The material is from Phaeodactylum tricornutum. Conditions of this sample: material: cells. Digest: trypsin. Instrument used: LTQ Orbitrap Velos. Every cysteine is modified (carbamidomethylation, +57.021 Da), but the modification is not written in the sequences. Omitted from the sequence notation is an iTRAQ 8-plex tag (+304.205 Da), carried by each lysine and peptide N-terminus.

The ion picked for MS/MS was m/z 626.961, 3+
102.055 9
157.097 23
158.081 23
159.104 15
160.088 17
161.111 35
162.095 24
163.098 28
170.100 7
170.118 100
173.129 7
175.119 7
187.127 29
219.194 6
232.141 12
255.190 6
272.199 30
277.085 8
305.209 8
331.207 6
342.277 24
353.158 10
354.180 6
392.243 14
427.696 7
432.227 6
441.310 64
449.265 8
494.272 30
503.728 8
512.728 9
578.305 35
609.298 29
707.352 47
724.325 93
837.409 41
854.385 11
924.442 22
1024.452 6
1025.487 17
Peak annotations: 175.12 = y1, 232.14 = y2, 331.21 = y3, 494.27 = y4, 609.30 = y5, 724.33 = y6, 837.41 = y7, 924.44 = y8, 1025.49 = y9, 392.24 = b1, 449.27 = b2, 578.31 = b3, 707.35 = b4, 854.39 = b5, 1024.45 = b7-H2O, 157.10 = VG internal, 277.09 = EM[+15.9949] internal, 102.06 = imm E
Likeliest peptide: SGEEM[+15.9949]TSLDDYVGR, 99%
Chemical formula: C70[13C]7H123N20[15N]O31S
Monoisotopic mass: 1877.8620 Da
Share of listed intensity explained: 47%
Bonds covered: 13 of 13
Protein's organism: Phaeodactylum tricornutum
Observed mass: 1877.861 Da
Residues the ladder does not order: none